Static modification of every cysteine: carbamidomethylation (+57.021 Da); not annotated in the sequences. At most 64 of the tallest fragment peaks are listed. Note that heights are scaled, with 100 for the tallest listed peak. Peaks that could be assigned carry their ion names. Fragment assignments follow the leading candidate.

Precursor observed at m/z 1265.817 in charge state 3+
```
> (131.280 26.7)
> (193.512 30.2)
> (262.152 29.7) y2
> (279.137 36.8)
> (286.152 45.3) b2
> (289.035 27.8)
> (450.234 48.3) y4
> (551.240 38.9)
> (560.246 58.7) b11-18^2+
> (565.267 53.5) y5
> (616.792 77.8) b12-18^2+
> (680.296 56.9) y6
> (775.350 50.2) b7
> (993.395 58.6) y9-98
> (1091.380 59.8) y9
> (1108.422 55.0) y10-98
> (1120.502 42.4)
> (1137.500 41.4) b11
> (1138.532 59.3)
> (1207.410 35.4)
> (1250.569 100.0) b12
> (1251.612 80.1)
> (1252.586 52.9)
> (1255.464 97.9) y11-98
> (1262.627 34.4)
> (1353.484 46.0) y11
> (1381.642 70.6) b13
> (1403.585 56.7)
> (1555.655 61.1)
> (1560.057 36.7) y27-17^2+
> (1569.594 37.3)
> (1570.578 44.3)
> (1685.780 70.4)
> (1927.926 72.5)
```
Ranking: {"REPGGYDSSSTLMS[Phospho]SELETTSFFDS[Phospho]DEDDSTSR": "20%", "REPGGYDSSSTLMSSELETTS[Phospho]FFDS[Phospho]DEDDSTSR": "15%", "REPGGYDSSSTLMSS[Phospho]ELETTSFFDS[Phospho]DEDDSTSR": "15%", "REPGGYDSSSTLMSSELET[Phospho]TSFFDS[Phospho]DEDDSTSR": "15%", "something else": "35%"}
The doubt is over which residue is modified.
Observed mass: 3794.429 Da

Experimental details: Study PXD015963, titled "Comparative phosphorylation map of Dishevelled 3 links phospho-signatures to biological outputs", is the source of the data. Sample source (organism): Homo sapiens. Conditions of this sample: strain: HEK293T; material: cells, anti-FLAG immunoprecipitate (DVL3 gel band); genotype: FLAG-DVL3 overexpression; treatment: control (empty vector pcDNA3); extract: TiO2 phosphopeptide enrichment. The peptides come from proteins digested with trypsin. Instrument: LTQ Orbitrap Elite; fragmentation: HCD.